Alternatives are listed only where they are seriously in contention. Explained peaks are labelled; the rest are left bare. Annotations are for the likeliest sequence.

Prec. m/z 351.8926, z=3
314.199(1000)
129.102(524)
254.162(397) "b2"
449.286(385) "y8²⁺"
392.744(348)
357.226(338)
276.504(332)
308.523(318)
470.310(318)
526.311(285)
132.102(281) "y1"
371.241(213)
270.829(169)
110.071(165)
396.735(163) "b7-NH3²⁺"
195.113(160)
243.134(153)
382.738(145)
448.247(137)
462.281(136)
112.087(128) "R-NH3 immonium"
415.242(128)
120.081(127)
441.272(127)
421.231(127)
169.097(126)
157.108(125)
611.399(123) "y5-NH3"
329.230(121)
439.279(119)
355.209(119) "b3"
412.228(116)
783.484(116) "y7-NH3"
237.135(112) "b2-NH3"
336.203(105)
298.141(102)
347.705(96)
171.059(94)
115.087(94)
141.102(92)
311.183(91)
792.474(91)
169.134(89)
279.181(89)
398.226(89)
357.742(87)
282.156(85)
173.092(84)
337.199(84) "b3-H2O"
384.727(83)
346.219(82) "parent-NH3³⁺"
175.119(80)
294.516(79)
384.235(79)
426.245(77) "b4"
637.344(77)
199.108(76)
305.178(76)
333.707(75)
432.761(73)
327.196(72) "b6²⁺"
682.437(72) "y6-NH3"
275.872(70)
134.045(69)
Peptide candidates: {"RPTAARRLL": "high, 99%"}
Formula: C45H84N18O11 | Monoisotopic mass: 1052.6567 Da | Intensity explained: 22% | Backbone bonds with an ion: 6 of 8 | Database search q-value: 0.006 | Order taken from the database: A5-R6, R7-L8

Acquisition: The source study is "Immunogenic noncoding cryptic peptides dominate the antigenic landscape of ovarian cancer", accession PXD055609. Biological source: Homo sapiens. Sample details: clinical group: metastatic ovarian cancer; extract: HLA class I immunopeptidome. There was no protease digestion in this experiment. Acquisition details: instrument Orbitrap Eclipse, fragmentation HCD.